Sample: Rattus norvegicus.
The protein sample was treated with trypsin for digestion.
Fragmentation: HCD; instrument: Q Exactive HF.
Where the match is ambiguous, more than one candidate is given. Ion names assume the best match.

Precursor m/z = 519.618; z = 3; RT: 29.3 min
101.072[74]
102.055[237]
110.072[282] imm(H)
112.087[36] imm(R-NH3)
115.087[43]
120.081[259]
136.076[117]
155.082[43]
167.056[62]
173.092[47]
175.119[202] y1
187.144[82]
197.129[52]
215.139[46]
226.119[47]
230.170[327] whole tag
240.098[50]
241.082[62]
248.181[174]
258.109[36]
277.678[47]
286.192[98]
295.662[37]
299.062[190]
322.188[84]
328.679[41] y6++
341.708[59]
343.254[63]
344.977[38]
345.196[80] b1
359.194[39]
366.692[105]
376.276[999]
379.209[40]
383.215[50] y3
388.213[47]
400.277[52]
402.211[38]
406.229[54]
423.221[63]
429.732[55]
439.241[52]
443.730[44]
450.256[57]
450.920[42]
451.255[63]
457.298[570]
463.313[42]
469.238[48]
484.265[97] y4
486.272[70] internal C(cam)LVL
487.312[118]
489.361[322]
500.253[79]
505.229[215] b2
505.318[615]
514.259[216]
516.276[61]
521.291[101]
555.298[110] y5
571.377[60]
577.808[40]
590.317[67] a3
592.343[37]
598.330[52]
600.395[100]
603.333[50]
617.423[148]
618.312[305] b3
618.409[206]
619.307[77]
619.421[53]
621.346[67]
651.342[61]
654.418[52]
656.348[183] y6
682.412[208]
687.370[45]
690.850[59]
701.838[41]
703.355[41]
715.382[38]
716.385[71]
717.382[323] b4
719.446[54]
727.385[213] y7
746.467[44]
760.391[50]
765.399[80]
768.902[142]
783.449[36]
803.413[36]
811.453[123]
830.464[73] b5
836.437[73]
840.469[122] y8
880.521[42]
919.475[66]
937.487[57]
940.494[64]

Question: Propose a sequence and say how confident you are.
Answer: (tmt)-DC(cam)LVLATATHAR
Certainty: 99%
Probable co-eluting peptide: (tmt)-LGGPQEEQIK(tmt), charge 3, m/z 519.64; its peaks: y1 376.276, b2 400.277, b3 457.298, y2 489.361, y3 617.423, b5 682.412, b6 811.453, b7 940.494